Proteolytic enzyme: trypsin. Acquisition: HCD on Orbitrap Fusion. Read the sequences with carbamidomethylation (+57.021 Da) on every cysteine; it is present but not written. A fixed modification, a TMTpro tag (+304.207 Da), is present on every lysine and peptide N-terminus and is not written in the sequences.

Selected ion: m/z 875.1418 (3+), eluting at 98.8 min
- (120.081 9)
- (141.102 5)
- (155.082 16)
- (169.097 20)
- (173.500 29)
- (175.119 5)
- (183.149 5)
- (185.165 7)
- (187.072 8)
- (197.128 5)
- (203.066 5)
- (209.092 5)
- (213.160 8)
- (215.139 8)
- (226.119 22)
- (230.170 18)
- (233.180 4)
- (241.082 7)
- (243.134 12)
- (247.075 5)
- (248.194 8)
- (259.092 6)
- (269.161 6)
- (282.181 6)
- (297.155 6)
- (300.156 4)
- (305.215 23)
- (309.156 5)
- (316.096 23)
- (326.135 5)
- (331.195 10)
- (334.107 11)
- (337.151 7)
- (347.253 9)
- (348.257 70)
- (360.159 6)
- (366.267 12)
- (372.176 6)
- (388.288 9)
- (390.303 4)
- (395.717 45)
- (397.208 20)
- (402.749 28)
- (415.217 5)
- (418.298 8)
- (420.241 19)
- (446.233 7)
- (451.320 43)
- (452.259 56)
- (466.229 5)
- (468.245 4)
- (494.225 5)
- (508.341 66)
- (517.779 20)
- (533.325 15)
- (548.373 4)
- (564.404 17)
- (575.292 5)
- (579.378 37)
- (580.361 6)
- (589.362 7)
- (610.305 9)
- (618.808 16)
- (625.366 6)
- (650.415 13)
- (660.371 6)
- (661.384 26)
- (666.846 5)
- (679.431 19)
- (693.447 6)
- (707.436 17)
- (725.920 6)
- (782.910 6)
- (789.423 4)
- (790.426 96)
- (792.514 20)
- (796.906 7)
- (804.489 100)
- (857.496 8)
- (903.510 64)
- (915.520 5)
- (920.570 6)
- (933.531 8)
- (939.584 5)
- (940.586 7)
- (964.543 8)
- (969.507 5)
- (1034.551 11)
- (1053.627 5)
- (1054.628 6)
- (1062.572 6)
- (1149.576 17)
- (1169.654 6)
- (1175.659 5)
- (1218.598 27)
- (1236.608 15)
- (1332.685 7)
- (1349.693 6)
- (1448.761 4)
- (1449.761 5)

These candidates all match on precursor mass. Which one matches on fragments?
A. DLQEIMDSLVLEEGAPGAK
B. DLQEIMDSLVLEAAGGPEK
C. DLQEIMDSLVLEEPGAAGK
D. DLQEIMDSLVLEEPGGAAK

Chosen: C (DLQEIMDSLVLEEPGAAGK). The b and y ions that match come to 17 for A, 15 for B, 20 for C and 18 for D.

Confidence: 99%
Peak assignments: 451.320 = y1 +K | 508.341 = y2 +G | 579.378 = y3 +A | 650.415 = y4 +A | 707.436 = y5 +G | 804.489 = y6 +P | 402.749 = y6(2+) | 933.531 = y7 +E | 1062.572 = y8 +E | 1175.659 = y9 +L | 420.241 = b1 +D | 533.325 = b2 +L | 661.384 = b3 +Q | 790.426 = b4 +E | 903.510 = b5 +I | 1034.551 = b6 +M | 1149.576 = b7 +D | 1236.608 = b8 +S | 1349.693 = b9 +L | 1448.761 = b10 +V | 915.520 = y7-H2O | 1218.598 = b8-H2O | 155.082 = internal PG | 185.165 = internal LV-CO | 203.066 = internal DS | 213.160 = internal LV | 215.139 = internal EI-CO | 226.119 = internal PGA | 241.082 = internal EE-H2O | 243.134 = internal EI | 247.075 = internal MD | 259.092 = internal EE | 297.155 = internal PGAA | 316.096 = internal MDS-H2O | 334.107 = internal MDS | 360.159 = internal IMD | 372.176 = internal LEE | 415.217 = internal DSLV | 305.215 = intact tag | 1449.761 = b10 iso1